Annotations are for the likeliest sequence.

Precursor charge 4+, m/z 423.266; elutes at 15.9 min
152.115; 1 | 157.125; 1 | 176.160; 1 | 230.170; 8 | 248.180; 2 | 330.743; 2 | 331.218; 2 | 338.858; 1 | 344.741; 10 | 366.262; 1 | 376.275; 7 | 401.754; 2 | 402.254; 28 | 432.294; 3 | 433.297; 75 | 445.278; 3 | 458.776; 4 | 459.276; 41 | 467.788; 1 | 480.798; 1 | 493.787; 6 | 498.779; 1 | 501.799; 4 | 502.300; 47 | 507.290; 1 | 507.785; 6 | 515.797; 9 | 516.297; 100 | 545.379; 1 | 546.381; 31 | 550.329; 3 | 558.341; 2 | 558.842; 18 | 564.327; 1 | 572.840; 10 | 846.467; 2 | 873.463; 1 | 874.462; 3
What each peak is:
| m/z | ion |
|---|---|
| 376.275 | y1 +K(tmt) |
| 433.297 | y2 +G |
| 546.381 | y3 +L |
| 331.218 | b1 +(tmt)-T |
| 344.741 | b2 2+ +K(tmt) |
| 402.254 | b3 2+ +D |
| 459.276 | b4 2+ +N |
| 516.297 | b5 2+ +N |
| 572.840 | b6 2+ +L |
| 507.290 | b5-H2O 2+ |
| 507.785 | b5-NH3 2+ |
| 564.327 | b6-NH3 2+ |
| 230.170 | whole tag |
Peptide: (tmt)-TK(tmt)DNNLLGK(tmt) (prob. 99%)
PTMs: a TMT 6/10/11-plex tag on the N-terminus, a TMT 6/10/11-plex tag on K2 and a TMT 6/10/11-plex tag on K9
Elemental formula: C66[13C]12H135N16[15N]3O21
Intensity explained: 73%
Measured neutral mass: 1689.035 Da
Order not fixed by the main ion series: none

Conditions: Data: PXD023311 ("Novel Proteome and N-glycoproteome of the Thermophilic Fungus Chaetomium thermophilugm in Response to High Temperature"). Sample organism: Thermochaetoides thermophila. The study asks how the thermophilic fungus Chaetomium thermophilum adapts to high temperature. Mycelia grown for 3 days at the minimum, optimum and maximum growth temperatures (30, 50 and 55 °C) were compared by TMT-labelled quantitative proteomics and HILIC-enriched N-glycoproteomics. Sample details: strain: CGMCC 3.17990; material: mycelium; medium: CCM medium; time: 3 days growth; temperature: 30, 50 and 55 °C mixed in one TMT set; fraction: 17. Enzyme used for proteolysis: trypsin. Data were collected with HCD fragmentation on Q Exactive Plus.